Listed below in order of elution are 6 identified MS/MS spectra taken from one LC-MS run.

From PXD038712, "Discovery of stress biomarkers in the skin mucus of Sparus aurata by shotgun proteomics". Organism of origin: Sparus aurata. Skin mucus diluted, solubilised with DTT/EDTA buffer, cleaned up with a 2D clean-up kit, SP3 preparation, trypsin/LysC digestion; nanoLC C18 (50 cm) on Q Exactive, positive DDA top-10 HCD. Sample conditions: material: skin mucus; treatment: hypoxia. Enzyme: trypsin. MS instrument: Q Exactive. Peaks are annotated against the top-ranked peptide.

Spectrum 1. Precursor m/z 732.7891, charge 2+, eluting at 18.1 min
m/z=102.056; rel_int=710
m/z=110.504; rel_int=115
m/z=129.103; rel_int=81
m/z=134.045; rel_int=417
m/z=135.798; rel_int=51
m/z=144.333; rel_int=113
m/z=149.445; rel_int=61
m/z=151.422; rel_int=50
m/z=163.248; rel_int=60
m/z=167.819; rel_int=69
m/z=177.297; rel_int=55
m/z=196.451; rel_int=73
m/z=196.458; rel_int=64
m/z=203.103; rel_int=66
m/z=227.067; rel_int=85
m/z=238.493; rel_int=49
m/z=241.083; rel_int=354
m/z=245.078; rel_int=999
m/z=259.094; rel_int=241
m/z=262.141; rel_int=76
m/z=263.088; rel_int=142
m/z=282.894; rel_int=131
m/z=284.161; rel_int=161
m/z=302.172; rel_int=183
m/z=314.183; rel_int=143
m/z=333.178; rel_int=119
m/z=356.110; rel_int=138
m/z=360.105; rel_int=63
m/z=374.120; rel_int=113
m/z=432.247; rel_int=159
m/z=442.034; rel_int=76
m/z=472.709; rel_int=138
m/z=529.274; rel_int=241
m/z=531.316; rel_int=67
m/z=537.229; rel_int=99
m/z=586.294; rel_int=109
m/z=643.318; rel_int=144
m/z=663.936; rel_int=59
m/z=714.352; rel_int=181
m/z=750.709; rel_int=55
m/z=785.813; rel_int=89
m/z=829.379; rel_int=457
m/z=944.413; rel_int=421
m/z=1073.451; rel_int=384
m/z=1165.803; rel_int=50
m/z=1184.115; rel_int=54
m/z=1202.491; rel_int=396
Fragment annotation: 102.056 is E immonium, 134.045 is y1, 241.083 is internal EE-18, 245.078 is y2-18, 259.094 is internal EE, 263.088 is y2, 314.183 is b3, 360.105 is internal DDE, 374.120 is y3-18, 472.709 is b11^2, 529.274 is b6, 537.229 is b12^2, 586.294 is b7, 643.318 is b8, 714.352 is b9, 829.379 is b10, 944.413 is b11, 1073.451 is b12, 1202.491 is b13
First choice: KGQSGAGGADDEEED
Estimated confidence: 0.99

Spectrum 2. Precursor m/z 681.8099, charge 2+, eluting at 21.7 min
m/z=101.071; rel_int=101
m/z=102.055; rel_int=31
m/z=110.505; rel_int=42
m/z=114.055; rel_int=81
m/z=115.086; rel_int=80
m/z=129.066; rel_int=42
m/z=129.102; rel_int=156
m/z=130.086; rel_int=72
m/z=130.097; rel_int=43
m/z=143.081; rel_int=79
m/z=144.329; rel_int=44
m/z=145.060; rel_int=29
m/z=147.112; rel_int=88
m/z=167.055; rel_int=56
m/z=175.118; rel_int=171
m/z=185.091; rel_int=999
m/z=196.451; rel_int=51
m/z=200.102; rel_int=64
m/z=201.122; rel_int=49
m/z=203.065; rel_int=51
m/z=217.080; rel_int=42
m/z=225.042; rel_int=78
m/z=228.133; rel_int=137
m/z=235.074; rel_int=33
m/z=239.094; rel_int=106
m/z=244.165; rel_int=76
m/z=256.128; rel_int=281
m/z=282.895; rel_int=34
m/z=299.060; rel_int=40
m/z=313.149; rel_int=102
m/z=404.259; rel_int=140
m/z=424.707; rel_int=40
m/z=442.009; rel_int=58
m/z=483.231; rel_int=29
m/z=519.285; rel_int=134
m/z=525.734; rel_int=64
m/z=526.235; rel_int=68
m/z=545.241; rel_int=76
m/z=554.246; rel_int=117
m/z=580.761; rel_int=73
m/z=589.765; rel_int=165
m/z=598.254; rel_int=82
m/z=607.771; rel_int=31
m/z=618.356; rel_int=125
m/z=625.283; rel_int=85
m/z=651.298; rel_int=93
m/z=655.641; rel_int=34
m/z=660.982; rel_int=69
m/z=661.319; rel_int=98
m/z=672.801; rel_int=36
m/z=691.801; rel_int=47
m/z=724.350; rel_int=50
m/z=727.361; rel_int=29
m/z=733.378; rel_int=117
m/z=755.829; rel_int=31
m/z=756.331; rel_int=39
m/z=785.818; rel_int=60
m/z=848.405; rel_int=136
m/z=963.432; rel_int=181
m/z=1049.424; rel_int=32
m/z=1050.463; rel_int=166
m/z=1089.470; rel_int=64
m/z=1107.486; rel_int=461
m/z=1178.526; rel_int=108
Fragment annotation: 101.071 is internal AG-28, 114.055 is b1, 115.086 is internal AA-28, 129.066 is internal AG, 143.081 is internal AA, 145.060 is internal GS, 175.118 is y1, 185.091 is b2, 200.102 is internal AAG, 203.065 is internal SD, 217.080 is internal DT, 228.133 is a3, 256.128 is b3, 313.149 is b4, 404.259 is y3, 424.707 is y7^2, 519.285 is y4, 525.734 is y9^2, 526.235 is y9^2 isotope, 545.241 is y10-18^2, 554.246 is y10^2, 580.761 is y11-18^2, 589.765 is y11^2, 618.356 is y5, 625.283 is y12^2, 672.801 is prec-18^2, 733.378 is y6, 848.405 is y7, 963.432 is y8, 1050.463 is y9, 1089.470 is y10-18, 1107.486 is y10, 1178.526 is y11
First choice: (+42.01)-AAAGSDDDVDTKR
Estimated confidence: 0.99

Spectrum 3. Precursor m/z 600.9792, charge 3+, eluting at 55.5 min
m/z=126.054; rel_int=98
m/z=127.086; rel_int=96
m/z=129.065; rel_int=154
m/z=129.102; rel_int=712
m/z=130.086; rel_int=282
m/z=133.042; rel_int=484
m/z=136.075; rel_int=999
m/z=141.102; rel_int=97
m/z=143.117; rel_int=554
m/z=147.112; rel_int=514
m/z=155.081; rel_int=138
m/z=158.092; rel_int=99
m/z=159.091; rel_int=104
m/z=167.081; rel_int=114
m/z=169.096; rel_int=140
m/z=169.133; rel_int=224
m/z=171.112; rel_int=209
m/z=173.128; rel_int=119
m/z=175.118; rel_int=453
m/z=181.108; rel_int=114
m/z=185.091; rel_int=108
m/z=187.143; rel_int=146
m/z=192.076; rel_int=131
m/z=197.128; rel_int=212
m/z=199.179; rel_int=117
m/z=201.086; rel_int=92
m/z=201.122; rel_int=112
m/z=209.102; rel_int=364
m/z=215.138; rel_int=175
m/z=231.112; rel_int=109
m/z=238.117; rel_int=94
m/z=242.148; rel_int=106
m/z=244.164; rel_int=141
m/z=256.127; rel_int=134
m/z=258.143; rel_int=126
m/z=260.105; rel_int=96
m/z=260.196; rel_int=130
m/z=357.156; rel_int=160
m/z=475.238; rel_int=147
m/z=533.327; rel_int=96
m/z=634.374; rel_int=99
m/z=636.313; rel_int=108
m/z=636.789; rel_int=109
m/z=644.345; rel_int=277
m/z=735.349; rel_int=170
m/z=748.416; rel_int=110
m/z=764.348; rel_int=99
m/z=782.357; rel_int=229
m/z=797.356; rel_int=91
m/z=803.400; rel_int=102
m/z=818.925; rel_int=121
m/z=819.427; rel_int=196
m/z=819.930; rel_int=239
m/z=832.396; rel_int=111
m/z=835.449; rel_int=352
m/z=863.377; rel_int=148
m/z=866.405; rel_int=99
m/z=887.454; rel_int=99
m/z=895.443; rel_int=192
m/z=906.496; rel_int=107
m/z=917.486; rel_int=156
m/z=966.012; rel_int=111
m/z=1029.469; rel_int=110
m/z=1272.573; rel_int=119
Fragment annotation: 129.065 is b2, 129.102 is y1-18, 130.086 is y1-17, 147.112 is y1, 215.138 is y4-17^2, 260.105 is b3, 260.196 is y2, 533.327 is y5, 634.374 is y6, 748.416 is y7, 764.348 is b8-18, 782.357 is b8, 835.449 is y8, 895.443 is b9
First choice: GAMITHGNIASNTSSVIK
Estimated confidence: 0.99

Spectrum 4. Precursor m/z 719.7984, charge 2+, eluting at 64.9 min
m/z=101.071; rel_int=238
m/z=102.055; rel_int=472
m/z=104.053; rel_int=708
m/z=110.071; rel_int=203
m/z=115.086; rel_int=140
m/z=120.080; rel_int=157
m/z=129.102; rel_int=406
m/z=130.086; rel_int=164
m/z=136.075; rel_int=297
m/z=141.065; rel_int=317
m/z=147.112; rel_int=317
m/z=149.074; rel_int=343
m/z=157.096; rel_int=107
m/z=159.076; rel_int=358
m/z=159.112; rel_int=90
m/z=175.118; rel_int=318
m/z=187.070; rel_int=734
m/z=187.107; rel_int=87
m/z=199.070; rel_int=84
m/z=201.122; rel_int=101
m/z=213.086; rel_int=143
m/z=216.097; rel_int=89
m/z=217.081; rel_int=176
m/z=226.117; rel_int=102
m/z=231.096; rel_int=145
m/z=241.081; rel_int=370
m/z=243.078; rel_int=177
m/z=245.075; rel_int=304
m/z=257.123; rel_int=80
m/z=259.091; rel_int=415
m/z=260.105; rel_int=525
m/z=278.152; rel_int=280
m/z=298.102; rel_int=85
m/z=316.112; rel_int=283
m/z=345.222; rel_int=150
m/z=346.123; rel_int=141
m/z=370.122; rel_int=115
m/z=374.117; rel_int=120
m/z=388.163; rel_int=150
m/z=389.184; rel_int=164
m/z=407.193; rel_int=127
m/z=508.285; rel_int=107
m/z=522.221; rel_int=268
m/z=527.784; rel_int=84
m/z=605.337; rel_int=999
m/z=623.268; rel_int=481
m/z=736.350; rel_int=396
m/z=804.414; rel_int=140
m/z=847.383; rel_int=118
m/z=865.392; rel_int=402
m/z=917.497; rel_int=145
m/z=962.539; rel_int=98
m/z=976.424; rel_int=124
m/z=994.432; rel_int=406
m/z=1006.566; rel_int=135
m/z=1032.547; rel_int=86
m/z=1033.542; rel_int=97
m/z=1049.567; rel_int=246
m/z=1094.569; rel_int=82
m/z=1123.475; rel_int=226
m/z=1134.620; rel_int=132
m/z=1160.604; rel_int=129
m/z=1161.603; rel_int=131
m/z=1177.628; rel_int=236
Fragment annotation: 102.055 is E immonium, 104.053 is M immonium, 129.102 is y1-18, 130.086 is y1-17, 147.112 is y1, 159.076 is a2, 187.070 is b2, 278.152 is y2, 298.102 is b3-18, 316.112 is b3, 346.123 is internal TDE, 374.117 is internal DEE, 389.184 is y3-18, 407.193 is y3, 522.221 is y4, 623.268 is y5, 736.350 is y6, 847.383 is y7-18, 865.392 is y7, 976.424 is y8-18, 994.432 is y8, 1123.475 is y9
First choice: ADEEEELTDEMK
Estimated confidence: 0.99

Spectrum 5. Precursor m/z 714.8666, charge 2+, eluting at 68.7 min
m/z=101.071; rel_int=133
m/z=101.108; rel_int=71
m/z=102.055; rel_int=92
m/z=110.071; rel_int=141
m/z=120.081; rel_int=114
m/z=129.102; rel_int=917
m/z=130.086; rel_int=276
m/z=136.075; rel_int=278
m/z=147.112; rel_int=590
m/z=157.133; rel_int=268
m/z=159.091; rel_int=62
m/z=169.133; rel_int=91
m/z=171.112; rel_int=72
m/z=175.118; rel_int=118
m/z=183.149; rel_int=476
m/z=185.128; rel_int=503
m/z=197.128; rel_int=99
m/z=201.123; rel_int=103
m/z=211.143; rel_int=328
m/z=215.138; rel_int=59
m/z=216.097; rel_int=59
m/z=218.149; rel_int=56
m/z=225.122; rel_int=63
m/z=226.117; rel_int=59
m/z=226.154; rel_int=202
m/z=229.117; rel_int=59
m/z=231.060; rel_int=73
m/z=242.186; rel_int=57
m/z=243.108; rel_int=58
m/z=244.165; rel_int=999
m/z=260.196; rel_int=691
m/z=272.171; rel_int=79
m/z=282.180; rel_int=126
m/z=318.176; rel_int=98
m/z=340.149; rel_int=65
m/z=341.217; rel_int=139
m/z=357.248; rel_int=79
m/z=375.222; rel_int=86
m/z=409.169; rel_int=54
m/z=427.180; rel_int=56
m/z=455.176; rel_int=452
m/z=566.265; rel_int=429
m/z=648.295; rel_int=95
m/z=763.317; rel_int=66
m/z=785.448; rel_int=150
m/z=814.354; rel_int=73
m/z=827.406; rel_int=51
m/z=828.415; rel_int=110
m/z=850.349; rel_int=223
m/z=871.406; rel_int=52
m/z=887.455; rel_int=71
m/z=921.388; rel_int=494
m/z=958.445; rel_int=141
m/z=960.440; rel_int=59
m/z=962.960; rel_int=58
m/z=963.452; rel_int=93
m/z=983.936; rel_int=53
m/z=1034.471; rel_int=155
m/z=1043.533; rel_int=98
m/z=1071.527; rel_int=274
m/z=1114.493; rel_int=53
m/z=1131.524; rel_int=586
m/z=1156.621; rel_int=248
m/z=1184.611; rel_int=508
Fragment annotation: 101.108 is K immonium, 129.102 is y1-18, 130.086 is y1-17, 147.112 is y1, 157.133 is a2, 185.128 is b2, 282.180 is internal PLA, 318.176 is y3, 566.265 is y11^2, 648.295 is y6, 763.317 is y7, 850.349 is y8, 921.388 is y9, 1034.471 is y10, 1114.493 is y11-17, 1131.524 is y11
First choice: ALIPLASDNTDNGK
Estimated confidence: 0.99

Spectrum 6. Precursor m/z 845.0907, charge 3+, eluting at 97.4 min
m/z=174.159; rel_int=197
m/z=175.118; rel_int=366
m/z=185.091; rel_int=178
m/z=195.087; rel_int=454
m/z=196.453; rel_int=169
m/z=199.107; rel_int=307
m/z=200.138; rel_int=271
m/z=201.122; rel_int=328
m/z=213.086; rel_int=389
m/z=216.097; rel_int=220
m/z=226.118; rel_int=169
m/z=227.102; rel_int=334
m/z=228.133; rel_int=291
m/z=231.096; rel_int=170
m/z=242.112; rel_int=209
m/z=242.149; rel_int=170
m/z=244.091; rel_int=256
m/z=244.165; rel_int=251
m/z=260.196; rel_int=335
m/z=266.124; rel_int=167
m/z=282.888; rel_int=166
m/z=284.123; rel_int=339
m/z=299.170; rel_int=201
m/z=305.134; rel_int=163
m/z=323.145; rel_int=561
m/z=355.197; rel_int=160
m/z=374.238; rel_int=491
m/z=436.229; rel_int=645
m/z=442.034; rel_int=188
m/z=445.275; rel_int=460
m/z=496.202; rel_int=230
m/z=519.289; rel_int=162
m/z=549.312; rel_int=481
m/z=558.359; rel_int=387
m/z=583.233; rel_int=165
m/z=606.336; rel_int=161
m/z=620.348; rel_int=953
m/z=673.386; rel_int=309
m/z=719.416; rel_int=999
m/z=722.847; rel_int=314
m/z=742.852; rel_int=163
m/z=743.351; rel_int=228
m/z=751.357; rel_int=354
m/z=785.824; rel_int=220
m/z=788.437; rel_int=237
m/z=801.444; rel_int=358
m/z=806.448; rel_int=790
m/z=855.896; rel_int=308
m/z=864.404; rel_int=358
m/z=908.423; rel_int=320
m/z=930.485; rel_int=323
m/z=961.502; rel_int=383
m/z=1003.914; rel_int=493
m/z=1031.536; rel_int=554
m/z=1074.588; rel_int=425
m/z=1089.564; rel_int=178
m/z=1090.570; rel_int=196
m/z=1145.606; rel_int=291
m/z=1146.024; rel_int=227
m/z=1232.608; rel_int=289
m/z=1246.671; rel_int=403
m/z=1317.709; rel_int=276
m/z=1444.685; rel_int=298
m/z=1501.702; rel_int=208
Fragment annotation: 185.091 is internal SP, 195.087 is b2, 199.107 is internal PE-28, 200.138 is internal NL-28, 213.086 is internal PD, 216.097 is internal NT, 227.102 is internal PE, 228.133 is internal NL, 231.096 is internal TE, 242.149 is internal QL, 244.091 is internal QD, 260.196 is y2, 266.124 is internal HQ, 284.123 is internal PEG, 299.170 is internal LAN, 305.134 is b3-18, 323.145 is b3, 355.197 is internal AVSP, 374.238 is y3, 436.229 is b4, 445.275 is y4, 496.202 is internal PEGPD, 549.312 is b5, 558.359 is y5, 583.233 is internal PEGPDS, 620.348 is b6, 673.386 is y6, 719.416 is b7, 722.847 is y13^2, 742.852 is b15-18^2, 743.351 is b15-17^2, 751.357 is y14^2, 788.437 is b8-18, 801.444 is y7, 806.448 is b8, 855.896 is y16-17^2, 864.404 is y16^2, 930.485 is y8, 1031.536 is y9, 1089.564 is b11, 1090.570 is b11 isotope, 1232.608 is y11, 1444.685 is y13, 1501.702 is y14
First choice: GHQLLAVSPEGPDSNTEQDLANLK
Estimated confidence: 0.99